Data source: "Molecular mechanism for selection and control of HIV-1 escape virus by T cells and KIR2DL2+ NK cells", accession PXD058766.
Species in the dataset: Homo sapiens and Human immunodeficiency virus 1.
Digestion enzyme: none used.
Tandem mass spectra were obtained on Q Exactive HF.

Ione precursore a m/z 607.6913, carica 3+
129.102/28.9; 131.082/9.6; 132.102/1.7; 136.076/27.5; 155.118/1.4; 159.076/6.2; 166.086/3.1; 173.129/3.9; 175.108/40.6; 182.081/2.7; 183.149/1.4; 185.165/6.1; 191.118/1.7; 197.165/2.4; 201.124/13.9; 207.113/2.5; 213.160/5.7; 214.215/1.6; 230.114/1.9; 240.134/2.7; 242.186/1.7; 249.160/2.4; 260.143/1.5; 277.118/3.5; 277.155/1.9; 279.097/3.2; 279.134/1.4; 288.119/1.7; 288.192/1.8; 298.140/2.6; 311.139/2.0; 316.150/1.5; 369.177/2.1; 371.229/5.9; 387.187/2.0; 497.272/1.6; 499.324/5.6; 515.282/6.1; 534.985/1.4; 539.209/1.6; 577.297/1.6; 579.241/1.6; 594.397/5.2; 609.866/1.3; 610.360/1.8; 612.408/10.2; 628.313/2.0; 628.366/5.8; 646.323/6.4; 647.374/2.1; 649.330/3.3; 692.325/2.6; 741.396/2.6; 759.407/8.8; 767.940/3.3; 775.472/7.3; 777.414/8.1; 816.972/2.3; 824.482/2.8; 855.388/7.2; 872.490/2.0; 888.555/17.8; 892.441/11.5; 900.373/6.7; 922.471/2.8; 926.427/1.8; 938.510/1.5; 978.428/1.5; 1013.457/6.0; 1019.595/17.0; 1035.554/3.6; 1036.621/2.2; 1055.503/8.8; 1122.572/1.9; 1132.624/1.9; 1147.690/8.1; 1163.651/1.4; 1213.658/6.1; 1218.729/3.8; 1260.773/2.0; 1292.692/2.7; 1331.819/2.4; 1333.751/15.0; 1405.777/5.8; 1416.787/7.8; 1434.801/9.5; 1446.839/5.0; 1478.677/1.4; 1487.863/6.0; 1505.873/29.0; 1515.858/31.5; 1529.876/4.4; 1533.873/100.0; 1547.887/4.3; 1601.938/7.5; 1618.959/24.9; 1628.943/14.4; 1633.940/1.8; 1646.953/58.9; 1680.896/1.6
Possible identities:
* KIEKIYIMKADTVIVG: secure
Formula: C84H145N19O23S; Explained intensity: 66%; Protein's organism: Homo sapiens; Neutral mass: 1820.052 Da; Order not shown by the fragments: K1-I2, V15-G16
Peak labels:
1533.873 → b13
1646.953 → b14
175.108 → y2
1515.858 → b13-H2O
1505.873 → a13
136.076 → immonium Y
1618.959 → a14
888.555 → b7
1019.595 → b8
1333.751 → b11
1628.943 → b14-H2O
201.124 → internal-TV
612.408 → b5
1434.801 → b12
1147.690 → b9
1416.787 → b12-H2O
775.472 → b6
185.165 → internal-VI-CO
515.282 → y10-NH3^2
371.229 → b3
213.160 → internal-VI
499.324 → b4
594.397 → b5-H2O
173.129 → internal-TV-CO
1218.729 → b10
298.140 → internal-DTV-H2O
249.160 → internal-IY-CO
387.187 → internal-ADTV
277.155 → internal-IY
288.192 → y3
242.186 → b2
288.119 → internal-ADT
316.150 → internal-DTV
260.143 → internal-MK
609.866 → b10^2